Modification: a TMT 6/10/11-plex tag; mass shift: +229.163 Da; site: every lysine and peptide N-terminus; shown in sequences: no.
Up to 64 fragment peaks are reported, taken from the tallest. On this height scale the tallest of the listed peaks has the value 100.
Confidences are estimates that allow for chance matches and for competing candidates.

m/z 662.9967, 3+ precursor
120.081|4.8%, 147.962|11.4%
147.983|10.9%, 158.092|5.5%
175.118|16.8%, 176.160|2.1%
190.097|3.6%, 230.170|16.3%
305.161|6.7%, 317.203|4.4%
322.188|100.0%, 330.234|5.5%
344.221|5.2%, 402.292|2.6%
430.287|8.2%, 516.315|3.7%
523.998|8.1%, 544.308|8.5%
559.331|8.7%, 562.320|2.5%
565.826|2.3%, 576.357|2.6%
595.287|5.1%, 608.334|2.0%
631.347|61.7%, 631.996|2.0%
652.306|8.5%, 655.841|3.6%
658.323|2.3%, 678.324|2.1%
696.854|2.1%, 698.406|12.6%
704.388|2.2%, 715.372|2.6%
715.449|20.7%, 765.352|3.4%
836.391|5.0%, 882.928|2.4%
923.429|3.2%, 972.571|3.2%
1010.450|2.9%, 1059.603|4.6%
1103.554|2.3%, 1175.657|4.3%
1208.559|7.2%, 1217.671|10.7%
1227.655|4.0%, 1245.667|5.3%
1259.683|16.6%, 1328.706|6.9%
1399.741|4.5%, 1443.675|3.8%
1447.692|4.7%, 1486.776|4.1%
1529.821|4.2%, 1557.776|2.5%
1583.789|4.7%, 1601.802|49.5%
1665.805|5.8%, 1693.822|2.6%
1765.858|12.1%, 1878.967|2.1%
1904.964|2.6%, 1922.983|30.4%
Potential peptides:
- SLERPTSSASM[Oxidation]ASDFR 99%
Elemental formula: C79[13C]4H136N23[15N]O30S
Monoisotopic mass: 1985.9679 Da
Error: +0.2 ppm
Share of listed intensity explained: 54%
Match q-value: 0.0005
Observed mass: 1985.968 Da
What each peak is: imm F = 120.08 | y1-NH3 = 158.09 | y1 = 175.12 | intact tag = 230.17 | y2-NH3 = 305.16 | b1 = 317.20 | y2 = 322.19 | a2 = 402.29 | b2 = 430.29 | b8²⁺ = 544.31 | b3 = 559.33 | y5 = 595.29 | y6-CH4SO = 678.32 | b11²⁺ = 696.85 | b4-NH3 = 698.41 | y7-CH4SO = 765.35 | y8-CH4SO = 836.39 | y9-CH4SO = 923.43 | y10-CH4SO = 1010.45 | y12-CH4SO = 1208.56 | a10 = 1217.67 | b10-H2O = 1227.66 | b10 = 1245.67 | b11-CH4SO = 1328.71 | b12-CH4SO = 1399.74 | b13-CH4SO = 1486.78 | b14-CH4SO = 1601.80 | b14 = 1665.81

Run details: Derived from Canis lupus familiaris. The sample: strain: MDCK-II. Cleaved with trypsin. Mass spectrometer used: Orbitrap Fusion Lumos.